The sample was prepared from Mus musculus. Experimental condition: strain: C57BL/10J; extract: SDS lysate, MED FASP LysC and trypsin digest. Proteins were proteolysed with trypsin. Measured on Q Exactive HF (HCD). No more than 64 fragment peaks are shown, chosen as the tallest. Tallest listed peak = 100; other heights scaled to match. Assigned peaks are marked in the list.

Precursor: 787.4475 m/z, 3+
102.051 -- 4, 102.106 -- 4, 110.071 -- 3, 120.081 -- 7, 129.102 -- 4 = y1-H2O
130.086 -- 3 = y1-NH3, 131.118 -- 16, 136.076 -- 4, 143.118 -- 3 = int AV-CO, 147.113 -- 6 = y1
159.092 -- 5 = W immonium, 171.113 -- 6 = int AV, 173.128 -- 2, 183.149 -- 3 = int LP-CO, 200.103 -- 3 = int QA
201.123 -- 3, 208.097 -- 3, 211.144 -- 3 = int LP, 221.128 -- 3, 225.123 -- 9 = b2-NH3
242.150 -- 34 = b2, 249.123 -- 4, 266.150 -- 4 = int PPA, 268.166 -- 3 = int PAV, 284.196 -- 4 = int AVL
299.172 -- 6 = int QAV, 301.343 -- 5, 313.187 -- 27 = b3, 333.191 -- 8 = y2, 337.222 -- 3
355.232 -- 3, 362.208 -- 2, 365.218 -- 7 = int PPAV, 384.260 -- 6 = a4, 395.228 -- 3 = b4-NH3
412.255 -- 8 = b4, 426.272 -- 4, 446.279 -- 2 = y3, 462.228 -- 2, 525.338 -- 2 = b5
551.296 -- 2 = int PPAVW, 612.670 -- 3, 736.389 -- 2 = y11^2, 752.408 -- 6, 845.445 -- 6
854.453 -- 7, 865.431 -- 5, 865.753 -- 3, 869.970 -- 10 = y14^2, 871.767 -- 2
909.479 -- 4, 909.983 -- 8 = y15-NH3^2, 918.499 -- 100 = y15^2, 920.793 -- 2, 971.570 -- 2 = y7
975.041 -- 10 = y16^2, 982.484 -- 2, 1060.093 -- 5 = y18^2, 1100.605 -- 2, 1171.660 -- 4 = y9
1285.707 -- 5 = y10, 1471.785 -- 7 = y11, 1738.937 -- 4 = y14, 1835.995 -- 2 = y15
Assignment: LQAVLPPAVWNAEQQRILWK
Certainty: 99%
Other possibilities: -
Mods: none | Theoretical neutral mass: 2359.3165 Da | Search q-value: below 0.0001 | Protein's organism: Mus musculus | Observed mass: 2359.321 Da